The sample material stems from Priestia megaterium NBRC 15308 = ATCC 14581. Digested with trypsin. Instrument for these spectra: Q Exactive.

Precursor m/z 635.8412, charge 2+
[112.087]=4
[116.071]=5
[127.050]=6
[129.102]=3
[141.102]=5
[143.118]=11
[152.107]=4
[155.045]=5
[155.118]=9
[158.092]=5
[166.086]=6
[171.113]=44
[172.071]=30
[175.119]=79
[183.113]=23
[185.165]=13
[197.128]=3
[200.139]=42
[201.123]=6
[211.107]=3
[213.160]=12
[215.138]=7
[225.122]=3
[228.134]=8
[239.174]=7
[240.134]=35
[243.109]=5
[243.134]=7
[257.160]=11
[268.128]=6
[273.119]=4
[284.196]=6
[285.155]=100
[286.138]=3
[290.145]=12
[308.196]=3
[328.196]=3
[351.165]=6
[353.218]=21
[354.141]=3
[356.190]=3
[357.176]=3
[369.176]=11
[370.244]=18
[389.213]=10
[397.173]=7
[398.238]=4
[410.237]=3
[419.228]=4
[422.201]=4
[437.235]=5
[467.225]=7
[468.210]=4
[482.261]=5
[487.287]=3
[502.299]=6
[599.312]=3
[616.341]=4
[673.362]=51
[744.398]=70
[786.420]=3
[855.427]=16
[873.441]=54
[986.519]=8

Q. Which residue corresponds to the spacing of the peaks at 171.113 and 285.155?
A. The gap equals 114.042 and corresponds to asparagine (N), which has a residue mass of 114.043.

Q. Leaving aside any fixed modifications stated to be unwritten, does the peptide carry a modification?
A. No.

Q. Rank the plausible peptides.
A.
1. LGNIEAGNLVDR: very high, 99%

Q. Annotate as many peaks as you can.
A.
112.087	Imm-R-NH3
143.118	a2
158.092	y1-NH3
171.113	b2
172.071	int GN
175.119	y1
185.165	int LV-CO
200.139	int NI-CO
213.160	int LV
215.138	int IE-CO
225.122	int IE-H2O
228.134	int NI
243.109	int AGN
243.134	int IE
257.160	a3
268.128	b3-NH3
273.119	y2-NH3
285.155	b3
290.145	y2
356.190	int AGNL
357.176	int NIE
370.244	a4
389.213	y3
398.238	b4
502.299	y4
599.312	y5-NH3
616.341	y5
673.362	y6
744.398	y7
855.427	y8-H2O
873.441	y8
986.519	y9

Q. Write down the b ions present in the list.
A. b2, b3 and b4.